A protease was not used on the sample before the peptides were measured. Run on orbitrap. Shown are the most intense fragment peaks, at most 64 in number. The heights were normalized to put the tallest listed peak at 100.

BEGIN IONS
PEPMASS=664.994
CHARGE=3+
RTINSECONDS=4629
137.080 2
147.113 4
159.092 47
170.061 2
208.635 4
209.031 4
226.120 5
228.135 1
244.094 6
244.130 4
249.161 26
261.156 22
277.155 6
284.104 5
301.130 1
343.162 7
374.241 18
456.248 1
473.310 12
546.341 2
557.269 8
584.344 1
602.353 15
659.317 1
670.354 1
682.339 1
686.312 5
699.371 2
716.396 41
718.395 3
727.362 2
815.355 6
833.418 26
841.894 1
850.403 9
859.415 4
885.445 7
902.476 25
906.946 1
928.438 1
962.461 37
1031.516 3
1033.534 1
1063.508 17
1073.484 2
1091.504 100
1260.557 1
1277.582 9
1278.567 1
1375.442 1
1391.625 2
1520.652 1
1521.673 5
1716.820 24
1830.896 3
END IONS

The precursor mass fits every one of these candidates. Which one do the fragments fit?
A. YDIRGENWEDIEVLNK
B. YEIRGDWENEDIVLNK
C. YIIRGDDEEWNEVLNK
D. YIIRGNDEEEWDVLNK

C, i.e. YIIRGDDEEWNEVLNK. b and y ions matched to peaks: 7 for A, 5 for B, 17 for C and 8 for D.

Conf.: 99%
Peak assignments: 1091.504 b9+; 159.092 imm. W; 716.396 y6+; 962.461 b8+; 249.161 a2+; 833.418 b7+; 902.476 y7+; 1716.820 y14+; 261.156 y2+; 374.241 y3+; 1063.508 a9+; 602.353 y5+; 473.310 y4+; 850.403 y14-NH3++; 1277.582 b10+; 885.445 y7-NH3+; 343.162 NEV internal; 277.155 b2+; 244.094 NE internal; 244.130 y2-NH3+; 147.113 y1+; 718.395 b6+; 1031.516 y8+; 699.371 y6-NH3+; 1073.484 b9-H2O+; 1391.625 b11+; 546.341 b4+; 584.344 y5-H2O+; 659.317 prec-NH3+++; 906.946 y15-NH3++; 228.135 LN internal; 1260.557 b10-NH3+; 301.130 WN internal; 456.248 NEVL internal